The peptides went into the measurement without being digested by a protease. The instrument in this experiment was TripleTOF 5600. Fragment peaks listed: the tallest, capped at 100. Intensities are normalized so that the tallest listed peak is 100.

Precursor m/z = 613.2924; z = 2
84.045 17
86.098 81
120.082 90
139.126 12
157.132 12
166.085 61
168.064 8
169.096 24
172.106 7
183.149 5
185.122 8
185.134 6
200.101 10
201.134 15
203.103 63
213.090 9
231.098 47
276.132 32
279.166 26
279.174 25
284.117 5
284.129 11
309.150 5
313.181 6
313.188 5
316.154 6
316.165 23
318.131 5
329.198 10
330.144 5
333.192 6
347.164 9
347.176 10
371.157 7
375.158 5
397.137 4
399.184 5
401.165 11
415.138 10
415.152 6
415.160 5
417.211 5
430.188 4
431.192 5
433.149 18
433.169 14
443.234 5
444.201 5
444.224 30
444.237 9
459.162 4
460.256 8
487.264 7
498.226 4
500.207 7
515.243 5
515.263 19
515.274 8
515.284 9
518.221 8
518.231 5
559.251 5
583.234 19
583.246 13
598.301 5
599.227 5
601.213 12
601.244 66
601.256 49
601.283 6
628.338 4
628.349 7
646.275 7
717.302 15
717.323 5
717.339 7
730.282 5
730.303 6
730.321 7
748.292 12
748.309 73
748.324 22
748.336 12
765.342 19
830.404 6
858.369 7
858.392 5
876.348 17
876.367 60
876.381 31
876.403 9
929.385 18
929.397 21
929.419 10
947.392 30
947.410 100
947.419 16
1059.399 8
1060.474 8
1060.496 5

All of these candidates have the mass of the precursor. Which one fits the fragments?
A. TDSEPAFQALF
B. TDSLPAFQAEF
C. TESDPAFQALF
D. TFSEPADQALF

Candidate C. Ion types: b and y; matched: 8 for A, 2 for B, 10 for C and 6 for D.

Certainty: firm
Interpreted peaks: 84.045 is imm(E-H2O), 86.098 is imm(L/I), 120.082 is imm(F), 166.085 is y1, 169.096 is internal-PA, 172.106 is internal-QA-CO, 200.101 is internal-QA, 203.103 is a2, 213.090 is b2-H2O, 231.098 is b2, 276.132 is internal-FQ, 279.174 is y2, 313.188 is internal-QAL, 316.165 is internal-PAF, 318.131 is b3, 371.157 is internal-SDPA, 415.152 is b4-H2O, 431.192 is internal-DPAF, 433.149 is b4, 444.224 is internal-PAFQ, 460.256 is y4-H2O, 515.263 is internal-PAFQA, 583.234 is b6-H2O, 601.244 is b6, 730.303 is b7-H2O, 748.309 is b7, 858.369 is b8-H2O, 876.367 is b8, 929.397 is b9-H2O, 947.410 is b9, 1060.496 is b10